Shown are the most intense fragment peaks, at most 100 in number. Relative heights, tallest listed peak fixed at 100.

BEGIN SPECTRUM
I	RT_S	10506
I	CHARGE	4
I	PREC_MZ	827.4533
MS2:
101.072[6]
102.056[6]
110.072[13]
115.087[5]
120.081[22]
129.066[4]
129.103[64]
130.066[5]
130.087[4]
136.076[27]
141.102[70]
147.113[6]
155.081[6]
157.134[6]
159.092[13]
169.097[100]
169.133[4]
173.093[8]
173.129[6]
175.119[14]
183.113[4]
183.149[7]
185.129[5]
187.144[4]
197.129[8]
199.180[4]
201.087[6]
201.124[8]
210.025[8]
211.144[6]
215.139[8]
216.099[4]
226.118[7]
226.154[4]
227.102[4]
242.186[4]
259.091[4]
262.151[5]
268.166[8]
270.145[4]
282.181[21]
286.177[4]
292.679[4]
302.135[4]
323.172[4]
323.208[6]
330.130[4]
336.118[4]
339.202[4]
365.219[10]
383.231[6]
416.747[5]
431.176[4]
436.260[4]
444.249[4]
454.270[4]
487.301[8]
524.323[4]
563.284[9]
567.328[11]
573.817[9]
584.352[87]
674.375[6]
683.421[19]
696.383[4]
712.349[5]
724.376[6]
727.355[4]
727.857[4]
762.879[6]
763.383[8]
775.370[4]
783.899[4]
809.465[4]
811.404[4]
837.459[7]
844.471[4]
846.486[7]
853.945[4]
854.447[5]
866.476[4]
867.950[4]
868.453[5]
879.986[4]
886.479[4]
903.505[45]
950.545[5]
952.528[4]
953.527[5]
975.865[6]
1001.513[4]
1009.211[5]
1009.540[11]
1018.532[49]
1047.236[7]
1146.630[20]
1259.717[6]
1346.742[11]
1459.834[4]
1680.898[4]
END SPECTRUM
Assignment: PALTAEEWLGGRDAGPLLISLKDGYVPPKSR - 0.99
PTMs: none
Formula: C150H240N40O44
Share of listed intensity explained: 75%
Backbone bonds with an ion: 20 of 30
Protein: Coronin-1A (CORO1A, P31146)
Protein positions: 372-402
Organism: Homo sapiens
Observed mass: 3305.784 Da
Annotated peaks:
- 175.119: y(1)
- 262.151: y(2)
- 487.301: y(4)
- 584.352: y(5)
- 292.679: y(5)^2
- 683.421: y(6)
- 846.486: y(7)
- 903.505: y(8)
- 1018.532: y(9)
- 1146.630: y(10)
- 573.817: y(10)^2
- 1259.717: y(11)
- 1346.742: y(12)
- 1459.834: y(13)
- 1009.211: y(28)^3
- 169.097: b(2)
- 282.181: b(3)
- 383.231: b(4)
- 454.270: b(5)
- 712.349: b(7)
- 762.879: b(15)^2
- 811.404: b(16)^2
- 867.950: b(17)^2
- 567.328: y(5)-NH3
- 886.479: y(8)-NH3
- 1001.513: y(9)-NH3
- 365.219: b(4)-H2O
- 436.260: b(5)-H2O
- 141.102: a(2)
- 101.072: int(AG-CO)
- 129.066: int(AG)
- 155.081: int(GP)
- 157.134: int(AL-CO)
- 169.133: int(VP-CO)
- 173.093: int(TA)
- 173.129: int(IS-CO)
- 183.113: int(IS-H2O)
- 183.149: int(PL-CO)
- 185.129: int(AL)
- 187.144: int(LT-CO)
- 197.129: int(VP)
- 201.087: int(AE)
- 201.124: int(IS)
- 211.144: int(PL)
- 215.139: int(LT)
- 226.118: int(AGP)
- 226.154: int(PK)
- 242.186: int(LK)
- 259.091: int(EE)
- 268.166: int(GPL)
- 286.177: int(ALT)
- 302.135: int(TAE)
- 323.208: int(PPK)
- 330.130: int(AEE)
- 336.118: int(DGY)
- 339.202: int(AGPL)
- 431.176: int(TAEE)
- 444.249: int(SLKD)
- 102.056: immonium E
- 136.076: immonium Y
- 159.092: immonium W
- 763.383: b(15)^2 isotope
- 868.453: b(17)^2 isotope
- 1009.540: y(28)^3 isotope

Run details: The material is from Homo sapiens. Experimental condition: material: peripheral blood mononuclear cells; treatment: inflammatory stimulation; extract: nuclear proteins; method: Q Exactive LC-MS/MS. Fragmentation | HCD.